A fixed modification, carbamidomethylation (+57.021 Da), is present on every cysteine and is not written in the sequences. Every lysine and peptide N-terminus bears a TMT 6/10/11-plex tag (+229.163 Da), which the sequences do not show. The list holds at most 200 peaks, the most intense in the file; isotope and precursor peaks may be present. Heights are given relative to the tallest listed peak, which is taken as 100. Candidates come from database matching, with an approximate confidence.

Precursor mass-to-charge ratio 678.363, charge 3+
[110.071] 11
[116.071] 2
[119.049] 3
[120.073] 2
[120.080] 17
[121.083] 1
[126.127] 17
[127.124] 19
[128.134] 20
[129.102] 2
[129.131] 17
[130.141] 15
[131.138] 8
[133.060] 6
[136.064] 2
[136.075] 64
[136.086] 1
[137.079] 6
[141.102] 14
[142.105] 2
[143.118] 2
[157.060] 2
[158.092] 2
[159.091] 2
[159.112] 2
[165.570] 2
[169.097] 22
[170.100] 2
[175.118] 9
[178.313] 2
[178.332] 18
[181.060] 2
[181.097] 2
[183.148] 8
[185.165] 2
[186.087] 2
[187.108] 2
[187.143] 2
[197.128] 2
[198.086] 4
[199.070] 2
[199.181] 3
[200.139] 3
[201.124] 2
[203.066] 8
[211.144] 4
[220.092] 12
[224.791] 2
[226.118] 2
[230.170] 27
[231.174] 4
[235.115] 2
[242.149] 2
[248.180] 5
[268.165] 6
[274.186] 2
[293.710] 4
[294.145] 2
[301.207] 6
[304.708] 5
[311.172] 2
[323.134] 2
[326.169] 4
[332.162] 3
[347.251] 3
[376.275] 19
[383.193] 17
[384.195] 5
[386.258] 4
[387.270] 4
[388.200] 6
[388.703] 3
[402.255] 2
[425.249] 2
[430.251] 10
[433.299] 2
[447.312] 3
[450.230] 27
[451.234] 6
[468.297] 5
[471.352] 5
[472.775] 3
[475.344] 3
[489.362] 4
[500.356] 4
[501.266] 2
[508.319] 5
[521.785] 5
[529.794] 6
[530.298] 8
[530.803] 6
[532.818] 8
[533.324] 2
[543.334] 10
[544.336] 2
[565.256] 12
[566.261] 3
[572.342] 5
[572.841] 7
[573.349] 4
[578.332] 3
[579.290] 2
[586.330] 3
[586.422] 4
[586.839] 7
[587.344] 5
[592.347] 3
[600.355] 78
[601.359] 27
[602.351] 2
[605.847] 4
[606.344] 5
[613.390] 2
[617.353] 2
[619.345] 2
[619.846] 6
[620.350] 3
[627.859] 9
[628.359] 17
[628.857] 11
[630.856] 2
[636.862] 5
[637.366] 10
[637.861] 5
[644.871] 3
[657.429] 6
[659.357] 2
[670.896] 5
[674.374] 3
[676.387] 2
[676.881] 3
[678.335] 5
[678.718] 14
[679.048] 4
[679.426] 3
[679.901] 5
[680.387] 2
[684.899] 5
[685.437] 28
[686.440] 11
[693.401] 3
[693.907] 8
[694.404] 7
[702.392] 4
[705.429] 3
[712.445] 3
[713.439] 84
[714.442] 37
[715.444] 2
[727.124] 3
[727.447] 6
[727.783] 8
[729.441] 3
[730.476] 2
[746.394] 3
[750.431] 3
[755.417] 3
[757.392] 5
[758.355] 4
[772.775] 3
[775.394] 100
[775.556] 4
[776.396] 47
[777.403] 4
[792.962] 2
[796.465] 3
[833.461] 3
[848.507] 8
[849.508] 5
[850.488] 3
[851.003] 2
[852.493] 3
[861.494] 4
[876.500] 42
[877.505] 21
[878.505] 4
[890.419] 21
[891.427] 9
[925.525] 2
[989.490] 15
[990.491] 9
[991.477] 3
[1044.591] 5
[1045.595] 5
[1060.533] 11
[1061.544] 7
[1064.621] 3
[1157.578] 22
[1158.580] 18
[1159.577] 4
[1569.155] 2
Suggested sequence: AELGIYPAVDPLDSTSR (confident, 99%)
Theoretical neutral mass: 2032.0680 Da
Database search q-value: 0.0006
Protein: ATP synthase F(1) complex subunit beta, mitochondrial (ATP5F1B, P06576)
Residues: 390-406
Taxon: Homo sapiens
Specificity: one end was not made by the enzyme
Order not shown by the fragments: P11-L12, S14-S16
Peak labels:
  775.394 y7
  713.439 b5
  600.355 b4
  136.075 imm(Y)
  776.396 y7 M+1
  876.500 b6
  714.442 b5 M+1
  450.230 y4
  601.359 b4 M+1
  230.170 tag ion
  169.097 int(PA)
  1157.578 y11
  877.505 b6 M+1
  890.419 y8
  128.134 reporter
  127.124 reporter
  1158.580 y11 M+1
  129.131 reporter
  383.193 int(PAVD)
  126.127 reporter
  989.490 y9
  130.141 reporter
  141.102 int(PA-CO)
  565.256 y5
  1060.533 y10
  430.251 b2
  543.334 b3
  990.491 y9 M+1
  891.427 y8 M+1
  175.118 y1
  848.507 a6
  183.148 int(PL-CO)
  203.066 int(DS)
  131.138 reporter
  1061.544 y10 M+1
  388.200 y7(2+)
  301.207 b1
  451.234 y4 M+1
  137.079 imm(Y) M+1
  268.165 int(PAV)
  849.508 a6 M+1
  1044.591 b8
  384.195 int(PAVD) M+1
  1045.595 b8 M+1
  231.174 tag ion M+1
  211.144 int(PL)
  878.505 b6 M+2
  777.403 y7 M+2
  1159.577 y11 M+2
  326.169 int(DPL)
  332.162 int(YPA)
  566.261 y5 M+1
  388.703 y7(2+) M+1
  715.444 b5 M+2
  579.290 y11(2+)
  544.336 b3 M+1
  170.100 int(PA) M+1
  402.255 a2
  158.092 y1-NH3
  142.105 int(PA-CO) M+1

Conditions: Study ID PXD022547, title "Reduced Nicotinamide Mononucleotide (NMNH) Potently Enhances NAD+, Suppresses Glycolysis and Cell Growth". Sample organism: Homo sapiens. Sample conditions: material: cultured cells. Proteolysis was carried out with trypsin. Acquisition details: instrument Orbitrap Fusion Lumos, fragmentation HCD.